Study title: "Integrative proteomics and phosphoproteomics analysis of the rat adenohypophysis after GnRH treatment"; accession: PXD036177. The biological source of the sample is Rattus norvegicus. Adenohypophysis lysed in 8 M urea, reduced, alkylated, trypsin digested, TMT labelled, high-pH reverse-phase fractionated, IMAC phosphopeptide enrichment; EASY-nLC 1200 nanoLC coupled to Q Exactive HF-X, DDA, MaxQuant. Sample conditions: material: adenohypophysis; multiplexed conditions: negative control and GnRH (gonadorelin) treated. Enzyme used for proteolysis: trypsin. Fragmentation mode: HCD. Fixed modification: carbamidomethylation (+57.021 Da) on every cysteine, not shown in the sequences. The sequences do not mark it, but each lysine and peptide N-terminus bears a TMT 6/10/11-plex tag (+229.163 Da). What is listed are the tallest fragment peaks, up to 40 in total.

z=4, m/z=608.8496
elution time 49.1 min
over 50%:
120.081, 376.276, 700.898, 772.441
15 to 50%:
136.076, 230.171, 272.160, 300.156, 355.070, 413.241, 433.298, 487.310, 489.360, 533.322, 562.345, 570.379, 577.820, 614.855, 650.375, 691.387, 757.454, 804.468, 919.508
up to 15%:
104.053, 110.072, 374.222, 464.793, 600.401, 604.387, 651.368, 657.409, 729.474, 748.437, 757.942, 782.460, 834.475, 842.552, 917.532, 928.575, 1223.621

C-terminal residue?
Arginine [R].

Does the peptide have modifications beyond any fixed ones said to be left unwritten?
No modification to report.

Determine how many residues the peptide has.
Residues: 18.

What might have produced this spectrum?
GSLLGDFLTAYHGLEKPR [99%]

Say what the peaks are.
120.081  imm. F
772.441  b6
700.898  y10^2
300.156  int(GLE)
487.310  b3
919.508  b7
136.076  imm. Y
533.322  y7^2
650.375  y9^2
614.855  y8^2
230.171  tag ion
600.401  b4
110.072  imm. H
928.575  y6
748.437  y11-18^2
374.222  b2
657.409  b5
464.793  y6^2

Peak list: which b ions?
b2, b3, b4, b5, b6 and b7.

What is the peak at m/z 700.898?
Identity of m/z 700.898: y10^2 - the last 10 residues (TAYHGLEKPR), charge 2+.

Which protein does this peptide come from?
E3 ubiquitin-protein ligase TRIM56 (Trim56, A6J044), residues 688 to 705.

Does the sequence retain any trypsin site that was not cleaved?
No site was missed.